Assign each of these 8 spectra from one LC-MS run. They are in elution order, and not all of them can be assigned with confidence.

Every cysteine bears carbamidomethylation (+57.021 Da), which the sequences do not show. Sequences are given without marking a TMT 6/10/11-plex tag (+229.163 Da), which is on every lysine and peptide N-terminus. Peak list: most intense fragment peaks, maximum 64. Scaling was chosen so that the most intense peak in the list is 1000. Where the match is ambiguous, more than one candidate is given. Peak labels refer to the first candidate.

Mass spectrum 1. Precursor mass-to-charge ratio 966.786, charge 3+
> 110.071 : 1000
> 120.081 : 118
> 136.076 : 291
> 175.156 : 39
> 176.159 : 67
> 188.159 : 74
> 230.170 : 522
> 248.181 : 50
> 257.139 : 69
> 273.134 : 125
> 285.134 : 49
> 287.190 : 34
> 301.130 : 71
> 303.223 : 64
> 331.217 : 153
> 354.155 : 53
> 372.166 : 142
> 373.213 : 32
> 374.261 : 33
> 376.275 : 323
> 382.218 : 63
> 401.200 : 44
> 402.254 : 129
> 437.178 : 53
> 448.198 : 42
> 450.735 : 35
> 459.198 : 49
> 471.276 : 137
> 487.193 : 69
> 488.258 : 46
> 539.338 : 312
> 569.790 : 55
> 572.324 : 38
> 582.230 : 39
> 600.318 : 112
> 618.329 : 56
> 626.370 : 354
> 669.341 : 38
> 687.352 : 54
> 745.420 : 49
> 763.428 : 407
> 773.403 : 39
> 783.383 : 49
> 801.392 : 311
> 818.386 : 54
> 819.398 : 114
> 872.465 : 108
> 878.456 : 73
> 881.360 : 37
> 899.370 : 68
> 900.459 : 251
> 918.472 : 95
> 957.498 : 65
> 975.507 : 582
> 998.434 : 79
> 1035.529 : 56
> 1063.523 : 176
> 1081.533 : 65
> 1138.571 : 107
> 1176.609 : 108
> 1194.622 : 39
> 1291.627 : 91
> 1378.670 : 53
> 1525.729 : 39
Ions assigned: 110.07 H immonium; 120.08 F immonium; 136.08 Y immonium; 230.17 tag ion; 257.14 int(FH-CO); 273.13 int(HY-CO); 285.13 int(FH); 301.13 int(HY); 303.22 a1; 331.22 b1; 354.16 int(SFH-H2O); 372.17 int(SFH); 373.21 y4-H2O^2; 374.26 a2; 376.28 y1; 382.22 y4^2; 402.25 b2; 437.18 int(PDHS); 448.20 int(FHY); 471.28 b3-H2O; 488.26 y6^2; 539.34 y2; 569.79 y7^2; 600.32 b4-H2O; 618.33 b4; 626.37 y3; 687.35 b5-H3PO4; 745.42 y4-H2O; 763.43 y4; 801.39 b6-H3PO4; 878.46 y5; 881.36 b6-H2O; 899.37 b6; 900.46 b7-H3PO4; 957.50 y6-H2O; 975.51 y6; 998.43 b7; 1063.52 b8-H3PO4; 1138.57 y7; 1176.61 b9-H3PO4
Rank 1: TASES[Phospho]NVYLNSFHYPDHSYK via the M+1 peak, uncertain, 60% or TAS[Phospho]ESNVYLNSFHYPDHSYK via the M+1 peak, uncertain, 40%

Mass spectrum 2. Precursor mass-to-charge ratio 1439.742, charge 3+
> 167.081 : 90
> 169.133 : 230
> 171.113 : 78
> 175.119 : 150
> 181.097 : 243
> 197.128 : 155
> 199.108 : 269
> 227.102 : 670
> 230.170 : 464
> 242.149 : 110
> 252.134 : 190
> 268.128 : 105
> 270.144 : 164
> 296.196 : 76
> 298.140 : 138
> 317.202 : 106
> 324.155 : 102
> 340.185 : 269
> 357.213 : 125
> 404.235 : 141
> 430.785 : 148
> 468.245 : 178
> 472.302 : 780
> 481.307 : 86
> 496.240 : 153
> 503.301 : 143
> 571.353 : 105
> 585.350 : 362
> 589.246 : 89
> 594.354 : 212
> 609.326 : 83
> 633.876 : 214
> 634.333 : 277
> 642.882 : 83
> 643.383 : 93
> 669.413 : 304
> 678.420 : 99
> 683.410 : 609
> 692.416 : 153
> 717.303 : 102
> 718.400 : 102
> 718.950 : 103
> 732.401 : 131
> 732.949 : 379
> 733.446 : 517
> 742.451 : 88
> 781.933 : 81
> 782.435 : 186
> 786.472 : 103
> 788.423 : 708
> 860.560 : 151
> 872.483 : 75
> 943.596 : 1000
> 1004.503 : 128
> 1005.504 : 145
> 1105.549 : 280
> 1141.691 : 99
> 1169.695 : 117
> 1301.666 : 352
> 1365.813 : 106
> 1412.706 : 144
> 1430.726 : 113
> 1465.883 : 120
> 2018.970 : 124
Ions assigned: 169.13 int(PV-CO); 171.11 int(PT-CO); 175.12 y1; 181.10 int(PT-H2O); 197.13 int(PV); 199.11 int(PT); 227.10 int(PE); 230.17 tag ion; 242.15 int(LQ); 252.13 int(PTA-H2O); 270.14 int(PTA); 296.20 int(PVV); 298.14 int(APE); 317.20 b1; 324.16 int(PEP); 340.19 int(PEL); 404.24 b2; 430.79 b4^2; 468.25 int(PELQ); 472.30 b5-H3PO4^2; 496.24 int(PTAPE); 503.30 b3; 585.35 b7-H3PO4^2; 589.25 int(PSTSTD); 609.33 int(PTAPEL); 633.88 b8-H3PO4^2; 634.33 b7^2; 683.41 b9-H3PO4^2; 732.40 b9^2; 732.95 b10-H3PO4^2; 733.45 b10-H3PO4^2+i; 781.93 b10^2; 782.44 b10^2+i; 788.42 y7; 860.56 b4; 943.60 b5-H3PO4; 1004.50 y9; 1005.50 y9+i; 1105.55 y10; 1169.70 b7-H3PO4; 1301.67 y12; 1365.81 b9-H3PO4; 1412.71 y13-NH3
Rank 1: SSVKT[Phospho]PEPVVPTAPELQPSTSTDQPVTSEPTSQVTR via the M+1 peak, favoured, 70% or SSVKT[Phospho]PEPVVPTAPELQPSTSTDQ[Deamidated]PVTSEPTSQVTR, outside chance, 15%

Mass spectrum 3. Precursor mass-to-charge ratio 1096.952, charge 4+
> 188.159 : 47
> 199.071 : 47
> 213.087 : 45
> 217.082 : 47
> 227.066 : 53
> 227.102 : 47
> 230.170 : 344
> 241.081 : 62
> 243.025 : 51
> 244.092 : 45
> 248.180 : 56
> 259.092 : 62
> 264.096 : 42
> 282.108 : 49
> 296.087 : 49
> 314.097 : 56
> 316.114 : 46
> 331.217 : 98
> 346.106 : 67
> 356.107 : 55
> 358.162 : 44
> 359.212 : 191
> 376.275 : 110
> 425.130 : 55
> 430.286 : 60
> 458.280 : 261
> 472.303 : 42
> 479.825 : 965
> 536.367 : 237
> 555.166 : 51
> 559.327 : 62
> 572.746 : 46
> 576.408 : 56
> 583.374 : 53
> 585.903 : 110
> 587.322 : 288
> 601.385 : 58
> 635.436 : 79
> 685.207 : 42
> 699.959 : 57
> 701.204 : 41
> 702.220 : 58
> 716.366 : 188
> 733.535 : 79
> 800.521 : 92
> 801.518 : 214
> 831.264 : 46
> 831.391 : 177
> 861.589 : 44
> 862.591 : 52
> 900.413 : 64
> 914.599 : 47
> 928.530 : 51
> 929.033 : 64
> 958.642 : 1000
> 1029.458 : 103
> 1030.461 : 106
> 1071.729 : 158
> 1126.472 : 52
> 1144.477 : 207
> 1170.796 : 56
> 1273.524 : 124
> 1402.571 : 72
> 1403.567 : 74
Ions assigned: 230.17 tag ion; 241.08 int(EE-H2O); 259.09 int(EE); 316.11 int(GEE); 331.22 a1; 358.16 int(VEE); 359.21 b1; 376.28 y1; 430.29 a2; 458.28 b2; 479.83 y4^2; 536.37 y5^2; 559.33 a3; 583.37 int(PQK); 585.90 y6^2; 587.32 b3; 635.44 y7^2; 699.96 y8^2; 716.37 b4; 733.54 y2; 831.39 b5; 861.59 y3; 900.41 b6-H3PO4; 928.53 y13-H3PO4^2; 929.03 y13-H3PO4^2+i; 958.64 y4; 1029.46 b7-H3PO4; 1030.46 b7-H3PO4+i; 1071.73 y5; 1144.48 b8-H3PO4; 1170.80 y6; 1273.52 b9-H3PO4; 1402.57 b10-H3PO4; 1403.57 b10-H3PO4+i
Rank 1: EVEEDS[Phospho]EDEEM[Oxidation]S[Phospho]EDEEDDS[Phospho]SGEEVVIPQKK, uncertain, 55% or EVEEDS[Phospho]EDEEM[Oxidation]S[Phospho]EDEEDDSS[Phospho]GEEVVIPQKK, uncertain, 40%

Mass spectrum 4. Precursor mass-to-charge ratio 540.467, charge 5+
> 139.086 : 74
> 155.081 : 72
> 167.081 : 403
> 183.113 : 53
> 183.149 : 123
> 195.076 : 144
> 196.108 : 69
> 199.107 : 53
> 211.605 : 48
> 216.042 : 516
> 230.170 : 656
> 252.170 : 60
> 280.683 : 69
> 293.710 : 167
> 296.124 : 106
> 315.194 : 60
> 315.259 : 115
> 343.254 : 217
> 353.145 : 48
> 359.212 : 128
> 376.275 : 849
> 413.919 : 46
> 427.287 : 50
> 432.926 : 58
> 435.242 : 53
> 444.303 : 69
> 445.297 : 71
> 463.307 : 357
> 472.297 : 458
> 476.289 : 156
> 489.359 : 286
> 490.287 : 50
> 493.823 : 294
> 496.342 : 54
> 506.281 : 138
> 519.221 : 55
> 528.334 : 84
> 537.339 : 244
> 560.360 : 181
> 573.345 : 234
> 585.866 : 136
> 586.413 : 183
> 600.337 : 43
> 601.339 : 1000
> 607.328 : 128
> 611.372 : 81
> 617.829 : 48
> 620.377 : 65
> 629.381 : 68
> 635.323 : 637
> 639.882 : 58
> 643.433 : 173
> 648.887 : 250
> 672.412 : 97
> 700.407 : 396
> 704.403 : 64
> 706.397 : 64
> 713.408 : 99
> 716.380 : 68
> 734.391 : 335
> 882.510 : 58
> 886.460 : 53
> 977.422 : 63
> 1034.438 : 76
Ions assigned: 230.17 tag ion; 280.68 y3^2; 315.19 y4-H3PO4^2; 315.26 a1; 343.25 b1; 376.28 y1; 444.30 a2; 445.30 y2-H2O; 463.31 y2; 472.30 b2; 493.82 y5-H3PO4^2; 537.34 y6-H3PO4^2; 560.36 y3; 573.35 a3; 585.87 y7-H3PO4^2; 601.34 b3; 629.38 y4-H3PO4; 672.41 a4; 700.41 b4; 882.51 b6-H3PO4
Rank 1: IEEVLS[Phospho]PEGS[Phospho]PSKS[Phospho]PSK, secure, 99%
Chemical formula: C100[13C]12H190N22[15N]3O44P3

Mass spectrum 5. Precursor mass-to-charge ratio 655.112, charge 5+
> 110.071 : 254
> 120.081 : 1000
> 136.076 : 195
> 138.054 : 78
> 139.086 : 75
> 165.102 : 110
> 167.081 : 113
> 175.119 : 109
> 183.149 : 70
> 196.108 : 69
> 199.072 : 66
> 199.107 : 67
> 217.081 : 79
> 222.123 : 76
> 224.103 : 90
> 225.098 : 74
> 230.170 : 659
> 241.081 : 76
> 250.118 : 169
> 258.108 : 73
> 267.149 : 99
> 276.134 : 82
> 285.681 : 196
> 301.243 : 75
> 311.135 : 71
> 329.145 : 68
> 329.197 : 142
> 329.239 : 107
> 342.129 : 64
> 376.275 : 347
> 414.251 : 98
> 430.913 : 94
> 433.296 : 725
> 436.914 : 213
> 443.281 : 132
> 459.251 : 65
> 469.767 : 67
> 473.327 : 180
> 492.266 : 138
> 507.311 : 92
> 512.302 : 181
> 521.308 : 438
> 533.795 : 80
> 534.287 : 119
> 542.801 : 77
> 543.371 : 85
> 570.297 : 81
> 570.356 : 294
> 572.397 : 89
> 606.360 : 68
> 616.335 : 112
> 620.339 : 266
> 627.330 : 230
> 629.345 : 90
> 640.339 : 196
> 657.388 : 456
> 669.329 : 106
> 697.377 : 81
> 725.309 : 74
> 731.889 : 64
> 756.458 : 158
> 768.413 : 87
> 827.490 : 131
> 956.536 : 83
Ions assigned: 110.07 H immonium; 120.08 F immonium; 199.07 int(SE-H2O); 217.08 int(SE); 225.10 int(SH); 230.17 tag ion; 258.11 int(QE); 276.13 int(FQ); 285.68 y3^2; 301.24 a1; 311.14 int(QEA-H2O); 329.15 int(QEA); 329.20 y4^2; 329.24 b1; 376.28 y1; 414.25 y6^2; 433.30 y2; 443.28 b2; 469.77 y7-H2O^2; 512.30 b3-H2O; 521.31 b6-H2O^2; 533.80 y8-H2O^2; 534.29 y8-NH3^2; 542.80 y8^2; 570.36 y3; 616.34 y9^2; 627.33 b4-H2O; 629.35 b8-H3PO4^2; 657.39 y4; 669.33 b8-H2O^2; 756.46 y5; 827.49 y6; 956.54 y7
Rank 1: VNSN[Deamidated]GKES[Phospho]PGS[Phospho]SEFFQEAVSHGK via the M+1 peak, probable, 85%
Chemical formula: C127[13C]12H217N32[15N]3O51P2

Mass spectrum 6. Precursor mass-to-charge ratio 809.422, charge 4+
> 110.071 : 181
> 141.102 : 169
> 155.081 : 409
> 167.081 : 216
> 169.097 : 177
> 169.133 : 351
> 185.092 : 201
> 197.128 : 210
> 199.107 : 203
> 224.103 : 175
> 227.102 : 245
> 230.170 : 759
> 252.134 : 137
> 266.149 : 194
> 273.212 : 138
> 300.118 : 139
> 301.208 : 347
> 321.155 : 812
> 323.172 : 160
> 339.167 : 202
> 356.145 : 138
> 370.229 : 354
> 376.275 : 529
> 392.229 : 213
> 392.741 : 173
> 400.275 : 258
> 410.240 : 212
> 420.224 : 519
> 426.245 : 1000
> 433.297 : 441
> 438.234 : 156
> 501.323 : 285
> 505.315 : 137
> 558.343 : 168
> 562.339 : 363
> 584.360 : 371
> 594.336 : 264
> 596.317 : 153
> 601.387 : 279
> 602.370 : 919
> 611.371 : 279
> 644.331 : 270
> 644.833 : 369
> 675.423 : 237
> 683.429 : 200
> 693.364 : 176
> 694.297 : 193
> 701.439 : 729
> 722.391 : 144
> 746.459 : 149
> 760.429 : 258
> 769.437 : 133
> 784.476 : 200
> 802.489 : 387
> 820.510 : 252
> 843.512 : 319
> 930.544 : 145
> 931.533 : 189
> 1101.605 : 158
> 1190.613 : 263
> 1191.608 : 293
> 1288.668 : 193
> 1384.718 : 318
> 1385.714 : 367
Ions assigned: 230.17 tag ion; 252.13 int(PGP); 273.21 a1; 301.21 b1; 339.17 int(PGPS); 356.15 int(PEE); 400.28 b2; 426.25 y4; 438.23 int(PGPSV); 501.32 b3; 584.36 b4-H2O; 594.34 y6-H3PO4; 602.37 b4; 644.33 y12-H3PO4^2; 644.83 y12-H3PO4^2+i; 683.43 b5-H2O; 701.44 b5; 722.39 y7-H3PO4; 784.48 b6-H2O; 802.49 b6; 930.54 b7; 1101.61 b9-NH3; 1190.61 y11-H3PO4; 1191.61 y11-H3PO4+i; 1384.72 y13-H3PO4; 1385.71 y13-H3PO4+i
Rank 1: AVTTVTQSTPVPGPSVPPPEELQVS[Phospho]PGPR via the M+1 peak, probable, 90%
Chemical formula: C137[13C]4H231N35[15N]O48P

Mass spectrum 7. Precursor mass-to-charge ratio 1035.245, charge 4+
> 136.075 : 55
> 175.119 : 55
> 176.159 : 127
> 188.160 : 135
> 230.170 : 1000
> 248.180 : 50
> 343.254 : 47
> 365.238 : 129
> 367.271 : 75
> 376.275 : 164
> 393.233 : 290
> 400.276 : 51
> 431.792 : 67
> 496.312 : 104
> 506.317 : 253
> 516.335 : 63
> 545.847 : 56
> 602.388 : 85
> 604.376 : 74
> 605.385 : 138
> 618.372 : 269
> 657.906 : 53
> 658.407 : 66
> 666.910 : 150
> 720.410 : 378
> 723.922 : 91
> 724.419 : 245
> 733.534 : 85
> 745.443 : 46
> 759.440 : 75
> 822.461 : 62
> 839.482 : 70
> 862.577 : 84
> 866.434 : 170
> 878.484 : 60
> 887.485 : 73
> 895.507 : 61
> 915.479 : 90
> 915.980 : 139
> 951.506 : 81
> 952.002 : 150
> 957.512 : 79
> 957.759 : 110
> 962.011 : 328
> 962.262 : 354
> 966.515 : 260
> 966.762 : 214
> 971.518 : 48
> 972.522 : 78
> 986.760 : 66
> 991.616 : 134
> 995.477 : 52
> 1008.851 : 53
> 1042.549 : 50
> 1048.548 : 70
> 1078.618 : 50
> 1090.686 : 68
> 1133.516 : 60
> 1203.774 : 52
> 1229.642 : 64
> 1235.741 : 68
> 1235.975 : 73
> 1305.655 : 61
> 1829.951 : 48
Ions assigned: 136.08 Y immonium; 230.17 tag ion; 365.24 a1; 367.27 y2^2; 376.28 y1; 393.23 b1; 431.79 y3^2; 496.31 y4^2; 506.32 b2; 516.34 int(GTK); 545.85 y5^2; 602.39 y6^2; 605.39 b3; 618.37 b7^2; 720.41 b4; 723.92 b9^2; 724.42 y8^2; 733.53 y2; 759.44 b10^2; 822.46 b12-H3PO4^2; 862.58 y3; 878.48 b6; 951.51 b14-H3PO4^2; 952.00 b14-H3PO4^2+i; 991.62 y4; 1090.69 y5; 1203.77 y6; 1235.74 b7
Rank 1: YLVDGTKPNAGS[Phospho]EEIS[Phospho]S[Phospho]EDDELVEEKK, secure, 98%
Chemical formula: C158[13C]16H284N35[15N]4O69P3
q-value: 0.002

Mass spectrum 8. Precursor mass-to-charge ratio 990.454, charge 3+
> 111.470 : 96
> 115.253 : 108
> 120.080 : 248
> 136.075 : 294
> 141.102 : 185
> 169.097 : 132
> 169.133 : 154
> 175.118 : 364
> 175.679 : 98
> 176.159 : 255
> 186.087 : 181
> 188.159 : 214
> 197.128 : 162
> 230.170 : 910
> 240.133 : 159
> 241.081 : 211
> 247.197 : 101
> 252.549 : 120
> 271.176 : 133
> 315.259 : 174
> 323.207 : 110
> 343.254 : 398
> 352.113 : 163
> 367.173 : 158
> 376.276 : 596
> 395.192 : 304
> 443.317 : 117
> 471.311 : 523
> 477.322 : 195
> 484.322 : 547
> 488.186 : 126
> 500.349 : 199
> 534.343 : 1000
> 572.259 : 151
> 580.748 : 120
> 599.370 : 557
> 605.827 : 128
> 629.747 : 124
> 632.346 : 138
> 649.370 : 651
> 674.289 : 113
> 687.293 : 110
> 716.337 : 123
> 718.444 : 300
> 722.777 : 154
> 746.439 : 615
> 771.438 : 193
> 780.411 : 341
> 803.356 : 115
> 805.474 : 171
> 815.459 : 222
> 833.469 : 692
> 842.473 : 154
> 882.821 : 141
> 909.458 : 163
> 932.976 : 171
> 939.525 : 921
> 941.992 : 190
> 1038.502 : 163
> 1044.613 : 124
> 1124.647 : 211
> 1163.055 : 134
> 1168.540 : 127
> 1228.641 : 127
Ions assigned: 120.08 F immonium; 136.08 Y immonium; 186.09 int(GQ); 230.17 tag ion; 315.26 a1; 343.25 b1; 376.28 y1; 443.32 a2; 471.31 b2; 477.32 y2; 534.34 y3; 599.37 b3; 632.35 y4-NH3; 649.37 y4; 718.44 a4; 746.44 b4; 780.41 y5; 805.47 a5; 815.46 b5-H2O; 833.47 b5; 909.46 y6; 1038.50 y7
Rank 1: LQQFSPLS[Phospho]DYEGQEEEMN[Deamidated]GTK, probable, 90%
Chemical formula: C119[13C]8H196N27[15N]2O48PS

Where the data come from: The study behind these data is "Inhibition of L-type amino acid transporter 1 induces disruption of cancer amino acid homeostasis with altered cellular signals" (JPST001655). The sample was sourced from Homo sapiens. Experimental condition: material: biliary tract cancer cells; strain: KKU-213; time: 30 min; extract: Fe(III)-IMAC phosphopeptide enrichment. Enzymatic digestion was performed using trypsin. The peptides were measured on Q Exactive.